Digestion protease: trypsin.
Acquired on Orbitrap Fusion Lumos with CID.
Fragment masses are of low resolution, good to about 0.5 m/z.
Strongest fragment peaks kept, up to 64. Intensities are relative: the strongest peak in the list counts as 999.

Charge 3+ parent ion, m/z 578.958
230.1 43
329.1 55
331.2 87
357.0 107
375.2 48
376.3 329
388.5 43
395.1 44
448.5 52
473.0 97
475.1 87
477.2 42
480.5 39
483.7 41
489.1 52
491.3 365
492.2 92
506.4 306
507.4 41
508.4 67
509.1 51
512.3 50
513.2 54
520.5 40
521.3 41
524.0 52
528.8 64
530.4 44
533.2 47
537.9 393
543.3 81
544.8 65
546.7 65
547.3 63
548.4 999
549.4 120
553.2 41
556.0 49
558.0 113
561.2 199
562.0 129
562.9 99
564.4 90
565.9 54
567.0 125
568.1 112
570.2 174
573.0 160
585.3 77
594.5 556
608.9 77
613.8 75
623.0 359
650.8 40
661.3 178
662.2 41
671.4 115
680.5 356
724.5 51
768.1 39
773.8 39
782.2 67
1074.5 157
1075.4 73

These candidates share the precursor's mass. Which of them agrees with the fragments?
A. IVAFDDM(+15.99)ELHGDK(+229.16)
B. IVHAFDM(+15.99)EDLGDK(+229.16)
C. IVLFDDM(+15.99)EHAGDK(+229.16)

(B)

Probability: 99%
Interpreted peaks: y1 +K(+229.16) (376.3); y2 +D (491.3); y3 +G (548.4); y4 +L (661.3); y4++ (331.2); b8++ (480.5); b9 +D (1074.5); b9++ (537.9); b10++ +L (594.5); b11++ +G (623.0); b12++ +D (680.5); y3-H2O (530.4); b10-H2O++ (585.3); b12-H2O++ (671.4); precursor-H2O+++ (573.0); y2 M+1 (492.2); y3 M+1 (549.4); y4 M+1 (662.2); b9 M+1 (1075.4)